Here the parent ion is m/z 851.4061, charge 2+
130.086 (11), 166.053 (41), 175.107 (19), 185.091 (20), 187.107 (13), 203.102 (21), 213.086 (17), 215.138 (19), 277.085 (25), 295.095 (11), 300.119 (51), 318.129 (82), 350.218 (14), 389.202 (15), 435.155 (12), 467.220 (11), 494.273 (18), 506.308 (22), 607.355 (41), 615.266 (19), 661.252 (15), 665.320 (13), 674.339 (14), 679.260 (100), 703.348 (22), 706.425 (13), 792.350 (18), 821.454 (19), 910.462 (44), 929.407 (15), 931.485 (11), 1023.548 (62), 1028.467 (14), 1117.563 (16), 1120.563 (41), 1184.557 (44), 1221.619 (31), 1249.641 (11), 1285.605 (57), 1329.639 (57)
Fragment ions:
679.260: y6
318.129: b3
1023.548: b10
1285.605: y12
300.119: b3-H2O
910.462: b9
1184.557: y11
166.053: y1
1120.563: y11-CH4SO
277.085: y2-H2O
203.102: b2
185.091: b2-H2O
175.107: a2
792.350: y7
929.407: y8
661.252: y6-H2O
1028.467: y9
674.339: b7
350.218: internal-VHL
435.155: y4-H2O
1249.641: b12
295.095: y2
Likeliest peptide: TTDVTGVVHLPEGTEM(ox)
ID confidence: very strong, 99%
PTMs: oxidation on M16; Formula: C71H116N18O28S; Theoretical neutral mass: 1700.7927 Da; Precursor error: +2.9 ppm; Cleavages seen: 11 of 15; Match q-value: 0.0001; Source protein: Elongation factor Tu (tuf, P64028); Taxon: Staphylococcus aureus; Precursor neutral mass: 1700.798 Da; Termini: one end was not made by the enzyme; Stretches of unproven order: G6-V7, P11-E12, G13-T14

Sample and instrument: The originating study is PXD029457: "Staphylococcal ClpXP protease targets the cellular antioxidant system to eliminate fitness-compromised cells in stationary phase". Sampled organism(s): Staphylococcus aureus. Cleaved with trypsin. Source instrument: Orbitrap Fusion Lumos.